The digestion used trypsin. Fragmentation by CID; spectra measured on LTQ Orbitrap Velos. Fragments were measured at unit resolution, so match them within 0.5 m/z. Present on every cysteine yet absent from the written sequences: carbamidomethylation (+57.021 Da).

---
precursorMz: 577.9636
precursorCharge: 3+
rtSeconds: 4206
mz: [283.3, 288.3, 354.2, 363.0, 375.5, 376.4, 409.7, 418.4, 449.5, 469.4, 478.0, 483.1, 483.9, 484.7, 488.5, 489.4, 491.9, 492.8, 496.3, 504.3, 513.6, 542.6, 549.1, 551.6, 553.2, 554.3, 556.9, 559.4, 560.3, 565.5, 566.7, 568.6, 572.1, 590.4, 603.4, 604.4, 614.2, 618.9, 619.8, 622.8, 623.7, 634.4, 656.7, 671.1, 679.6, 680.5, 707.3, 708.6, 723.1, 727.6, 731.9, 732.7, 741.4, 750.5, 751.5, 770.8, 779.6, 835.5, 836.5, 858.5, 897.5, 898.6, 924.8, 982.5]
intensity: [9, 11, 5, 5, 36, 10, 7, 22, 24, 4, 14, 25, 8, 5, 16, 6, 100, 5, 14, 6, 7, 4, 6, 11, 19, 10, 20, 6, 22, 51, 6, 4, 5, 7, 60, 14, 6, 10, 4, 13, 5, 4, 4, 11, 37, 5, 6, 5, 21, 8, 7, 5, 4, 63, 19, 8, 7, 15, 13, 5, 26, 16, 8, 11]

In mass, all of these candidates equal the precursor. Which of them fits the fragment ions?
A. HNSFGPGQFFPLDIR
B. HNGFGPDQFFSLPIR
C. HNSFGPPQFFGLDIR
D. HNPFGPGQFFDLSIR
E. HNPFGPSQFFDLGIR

Answer: D
The matched b and y ions number 5 for A, 7 for B, 4 for C, 23 for D and 7 for E.

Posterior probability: 0.99
Fragment annotation: 288.3 -> y2, 354.2 -> b7++, 375.5 -> y3 or y6++, 418.4 -> b8++, 449.5 -> y7++, 488.5 -> y4, 489.4 -> y4 13C, 491.9 -> b9++, 496.3 -> b4, 513.6 -> y8++, 553.2 -> b5, 565.5 -> b10++, 590.4 -> y10++, 603.4 -> y5, 604.4 -> y5 13C, 618.9 -> y11++, 622.8 -> b11++, 679.6 -> b12++, 707.3 -> b7, 723.1 -> b13++, 750.5 -> y6, 751.5 -> y6 13C, 779.6 -> b14++, 835.5 -> b8, 897.5 -> y7, 898.6 -> y7 13C, 982.5 -> b9